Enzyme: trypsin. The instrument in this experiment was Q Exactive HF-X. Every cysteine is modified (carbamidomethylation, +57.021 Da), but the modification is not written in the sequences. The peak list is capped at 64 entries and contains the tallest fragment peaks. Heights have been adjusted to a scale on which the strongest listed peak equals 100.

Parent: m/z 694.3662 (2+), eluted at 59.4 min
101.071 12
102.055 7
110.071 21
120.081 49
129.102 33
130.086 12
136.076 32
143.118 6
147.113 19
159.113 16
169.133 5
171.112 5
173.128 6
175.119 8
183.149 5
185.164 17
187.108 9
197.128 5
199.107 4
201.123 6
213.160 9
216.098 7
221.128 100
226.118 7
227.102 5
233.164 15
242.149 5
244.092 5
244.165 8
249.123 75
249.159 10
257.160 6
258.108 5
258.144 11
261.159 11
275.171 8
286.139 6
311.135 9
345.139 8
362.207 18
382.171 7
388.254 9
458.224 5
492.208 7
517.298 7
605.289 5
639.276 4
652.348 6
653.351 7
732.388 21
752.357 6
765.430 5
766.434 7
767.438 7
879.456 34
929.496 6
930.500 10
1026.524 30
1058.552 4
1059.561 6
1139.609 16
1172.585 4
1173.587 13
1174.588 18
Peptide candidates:
1. TFLFFSQEIQK (99%)
Modified residues: none | Chemical formula: C67H98N14O18 | Mass error: -0.4 ppm | Explained intensity: 62% | Cleavages seen: 8 of 10 | Observed mass: 1386.718 Da | Order not shown by the fragments: T1-F2, S6-Q7
Fragment ions:
147.113: y1
275.171: y2
388.254: y3
517.298: y4
732.388: y6
879.456: y7
1026.524: y8
1139.609: y9
249.123: b2
362.207: b3
129.102: y1-H2O
130.086: y1-NH3
257.160: y2-H2O
258.144: y2-NH3
221.128: a2
216.098: internal SQ
233.164: internal FL-CO
242.149: internal IQ
258.108: internal QE
261.159: internal FL
345.139: internal SQE
458.224: internal SQEI
492.208: internal FSQE
101.071: imm(Q)
102.055: imm(E)
120.081: imm(F)